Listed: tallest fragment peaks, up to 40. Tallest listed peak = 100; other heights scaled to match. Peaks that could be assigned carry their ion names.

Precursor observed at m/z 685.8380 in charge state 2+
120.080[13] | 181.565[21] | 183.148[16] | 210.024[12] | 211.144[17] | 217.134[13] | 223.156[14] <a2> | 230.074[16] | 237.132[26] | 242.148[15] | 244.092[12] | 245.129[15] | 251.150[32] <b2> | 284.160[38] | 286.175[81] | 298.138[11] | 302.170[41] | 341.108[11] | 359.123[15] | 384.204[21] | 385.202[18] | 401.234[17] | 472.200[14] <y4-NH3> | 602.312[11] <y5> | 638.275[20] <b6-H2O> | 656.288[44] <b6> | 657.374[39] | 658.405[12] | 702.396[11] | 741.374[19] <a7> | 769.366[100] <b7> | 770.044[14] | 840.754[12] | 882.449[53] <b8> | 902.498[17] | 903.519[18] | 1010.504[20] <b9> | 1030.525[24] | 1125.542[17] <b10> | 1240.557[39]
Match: HLSC(+57.02)SALLQDNI
Confidence: firm
Modifications: carbamidomethylation on C4; Calculated monoisotopic mass: 1369.6660 Da; Explained intensity: 36%; Backbone bonds with an ion: 6 of 11; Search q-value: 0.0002; Source protein: Lysozyme C (LYZ, P61626); Position in protein: 96-107; Measured neutral mass: 1369.661 Da; Order taken from the database: H1-L2, S3-A6, N11-I12

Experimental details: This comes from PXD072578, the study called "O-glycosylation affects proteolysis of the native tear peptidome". Sample: Homo sapiens. Conditions of this sample: material: tear fluid; extract: endogenous peptides (10 kDa filtrate). Take into account that no protease digestion was applied to these peptides. Instrument = Orbitrap Eclipse; fragmentation = HCD.